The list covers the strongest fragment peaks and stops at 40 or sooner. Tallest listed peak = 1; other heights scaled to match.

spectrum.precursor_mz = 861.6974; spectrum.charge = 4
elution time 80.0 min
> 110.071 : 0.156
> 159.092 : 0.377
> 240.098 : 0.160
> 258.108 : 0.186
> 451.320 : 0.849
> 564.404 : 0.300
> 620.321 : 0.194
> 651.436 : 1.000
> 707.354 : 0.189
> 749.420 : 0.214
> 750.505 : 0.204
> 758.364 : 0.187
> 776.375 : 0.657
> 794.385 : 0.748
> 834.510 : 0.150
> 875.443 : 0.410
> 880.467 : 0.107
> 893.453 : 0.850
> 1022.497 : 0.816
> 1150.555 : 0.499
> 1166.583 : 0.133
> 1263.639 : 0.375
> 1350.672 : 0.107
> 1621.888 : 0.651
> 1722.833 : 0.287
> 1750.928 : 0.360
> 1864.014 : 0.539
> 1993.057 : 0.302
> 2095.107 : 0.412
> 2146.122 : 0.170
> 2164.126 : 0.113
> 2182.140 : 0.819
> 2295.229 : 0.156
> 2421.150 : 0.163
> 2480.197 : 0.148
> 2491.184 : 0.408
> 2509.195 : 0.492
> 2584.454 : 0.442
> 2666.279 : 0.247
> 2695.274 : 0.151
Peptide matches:
  [TMTpro]-AEDSSVEQLSTEIEPSREESWVSIK[TMTpro], 0.99
Modified residues: a TMTpro tag on the N-terminus and a TMTpro tag on K25
Molecular formula: C136[13C]14H241N33[15N]4O54
Monoisotopic mass: 3442.7601 Da
Error: +0.1 ppm
Bond coverage: 17 of 24
Protein: A-kinase anchor protein 12 (Akap12, Q5QD51)
Stretches of unproven order: A1-D3, P15-E19, S20-W21
Peak annotations:
W immonium 159.092
int. EQ-H2O 240.098
int. EQ 258.108
y1 451.320
y2 564.404
b3 620.321
y3 651.436
b4 707.354
y4 750.505
b5-H2O 776.375
b5 794.385
b6-H2O 875.443
b6 893.453
b7 1022.497
b8 1150.555
b9 1263.639
b10 1350.672
y11 1621.888
y12 1750.928
y13 1864.014
y14 1993.057
y16-NH3 2164.126
b19 2421.150
b20-NH3 2491.184

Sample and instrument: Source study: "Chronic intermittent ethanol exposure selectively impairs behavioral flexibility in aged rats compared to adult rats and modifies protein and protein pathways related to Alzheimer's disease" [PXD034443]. Sample origin: Rattus norvegicus. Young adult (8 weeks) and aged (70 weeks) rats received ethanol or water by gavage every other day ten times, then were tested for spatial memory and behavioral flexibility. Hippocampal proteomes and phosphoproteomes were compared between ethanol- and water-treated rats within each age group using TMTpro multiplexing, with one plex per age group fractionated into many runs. Conditions of this sample: material: hippocampus; time: aged (70 weeks old at start); tmt mix: ethanol gavage and water gavage rats; fraction: 13. Digestion enzyme: trypsin. Spectra were acquired on Q Exactive HF.